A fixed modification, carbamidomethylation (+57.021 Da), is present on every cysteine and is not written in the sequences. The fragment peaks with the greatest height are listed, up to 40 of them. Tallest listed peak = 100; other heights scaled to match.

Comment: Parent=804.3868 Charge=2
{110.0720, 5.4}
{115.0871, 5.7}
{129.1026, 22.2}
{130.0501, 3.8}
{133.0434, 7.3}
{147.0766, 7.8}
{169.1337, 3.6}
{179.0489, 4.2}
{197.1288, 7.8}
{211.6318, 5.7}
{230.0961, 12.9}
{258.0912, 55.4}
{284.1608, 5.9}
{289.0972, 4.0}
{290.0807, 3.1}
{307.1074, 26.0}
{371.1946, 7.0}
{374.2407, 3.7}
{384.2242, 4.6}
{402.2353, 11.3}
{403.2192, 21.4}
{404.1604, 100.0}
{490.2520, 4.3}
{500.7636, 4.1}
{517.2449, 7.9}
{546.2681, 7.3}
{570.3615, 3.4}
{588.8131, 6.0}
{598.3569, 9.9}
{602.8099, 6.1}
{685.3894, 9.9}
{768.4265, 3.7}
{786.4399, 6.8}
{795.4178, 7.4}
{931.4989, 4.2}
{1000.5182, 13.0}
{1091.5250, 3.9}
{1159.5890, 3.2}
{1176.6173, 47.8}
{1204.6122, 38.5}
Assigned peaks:
130.0501 y1-NH3
133.0434 imm. C(cam)
147.0766 y1
230.0961 int(PC-CO)
258.0912 int(PC)
289.0972 y2-H2O
290.0807 y2-NH3
307.1074 y2
404.1604 y3
517.2449 y4
546.2681 b10^2
602.8099 b11^2
931.4989 b9
1091.5250 b10
1176.6173 a11
1204.6122 b11
Sequences that fit:
1. KVRQSSSSACLPCQ (confidence 90%)
Modifications: only the fixed ones
Intensity explained: 65%
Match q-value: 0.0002
Measured neutral mass: 1606.759 Da
Residues the ladder does not order: K1-A9

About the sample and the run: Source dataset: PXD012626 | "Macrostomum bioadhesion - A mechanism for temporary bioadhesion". Taxonomy: Macrostomum lignano. Sample conditions: strain: DV1; material: tail tissue; extract: deglycosylated. The digesting enzyme was Lys-N. Precursors were fragmented using HCD; instrument: Q Exactive.